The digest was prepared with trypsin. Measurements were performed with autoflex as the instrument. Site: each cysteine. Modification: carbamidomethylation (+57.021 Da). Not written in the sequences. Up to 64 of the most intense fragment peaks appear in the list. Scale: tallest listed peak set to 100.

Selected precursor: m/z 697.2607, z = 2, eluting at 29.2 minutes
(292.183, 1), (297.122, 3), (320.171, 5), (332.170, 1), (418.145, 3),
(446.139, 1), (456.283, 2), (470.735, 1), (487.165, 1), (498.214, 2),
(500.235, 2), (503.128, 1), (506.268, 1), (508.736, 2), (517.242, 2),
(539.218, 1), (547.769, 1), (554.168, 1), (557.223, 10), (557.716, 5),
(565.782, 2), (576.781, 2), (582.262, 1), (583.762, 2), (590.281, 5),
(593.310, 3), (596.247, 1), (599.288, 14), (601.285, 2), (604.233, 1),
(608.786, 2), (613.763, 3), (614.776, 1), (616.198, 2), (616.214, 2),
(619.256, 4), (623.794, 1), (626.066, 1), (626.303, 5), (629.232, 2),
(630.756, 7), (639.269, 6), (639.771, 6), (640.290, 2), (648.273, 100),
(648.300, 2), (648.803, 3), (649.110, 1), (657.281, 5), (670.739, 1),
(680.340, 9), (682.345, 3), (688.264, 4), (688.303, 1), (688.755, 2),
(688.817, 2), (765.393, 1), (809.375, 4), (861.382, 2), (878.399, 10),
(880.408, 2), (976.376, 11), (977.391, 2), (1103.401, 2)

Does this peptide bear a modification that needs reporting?
Affirmative: phosphorylation on S1 and phosphorylation on S4.

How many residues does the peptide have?
Residues: 11.

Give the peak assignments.
y(4) 506.268, y(5) 593.310, y(6) 680.340, y(7) 809.375, y(8) 976.376, y(9)^2 557.223, y(10)^2 613.763, b(3) 418.145, y(8)-98 878.399, b(3)-98 320.171, b(4)-98 487.165, b(5)-98 616.214, precursor-98^2 648.273, precursor-18^2 688.264, precursor-17^2 688.755

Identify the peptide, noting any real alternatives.
* S(ph)LHS(ph)ESSMSLR (confidence 99%)